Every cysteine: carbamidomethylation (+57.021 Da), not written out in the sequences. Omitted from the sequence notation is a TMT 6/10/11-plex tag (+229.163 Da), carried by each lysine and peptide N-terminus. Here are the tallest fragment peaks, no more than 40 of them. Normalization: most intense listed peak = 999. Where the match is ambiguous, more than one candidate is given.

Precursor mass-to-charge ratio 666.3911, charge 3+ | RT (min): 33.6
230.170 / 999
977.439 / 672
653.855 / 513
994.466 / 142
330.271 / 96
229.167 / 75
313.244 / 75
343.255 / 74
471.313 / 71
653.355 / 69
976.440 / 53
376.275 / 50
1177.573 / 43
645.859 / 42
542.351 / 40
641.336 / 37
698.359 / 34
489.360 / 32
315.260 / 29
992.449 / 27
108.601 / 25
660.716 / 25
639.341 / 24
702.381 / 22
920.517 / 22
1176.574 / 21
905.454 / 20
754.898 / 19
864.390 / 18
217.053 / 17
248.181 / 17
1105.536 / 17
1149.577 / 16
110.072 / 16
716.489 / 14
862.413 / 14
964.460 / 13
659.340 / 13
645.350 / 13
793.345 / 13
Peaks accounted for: 376.275 (y1) | 489.360 (y2) | 716.489 (y4) | 641.336 (b8++) | 698.359 (b9++) | 754.898 (b10++) | 660.716 (precursor-NH3+++) | 230.170 (whole tag)
Ranked matches:
- KFASGGCDNLIK - 0.90
Monoisotopic mass: 1996.1384 Da
Mass error: +6.5 ppm
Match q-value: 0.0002
Protein: Protein SEC13 homolog (Sec13, Q5XFW8)
Protein positions: 181-192
Stretches of unproven order: K1-D8

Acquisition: Organism of origin: Rattus norvegicus. Sample conditions: material: adenohypophysis; multiplexed conditions: negative control and GnRH (gonadorelin) treated. The peptides come from proteins digested with trypsin. Instrument: Q Exactive HF, HCD.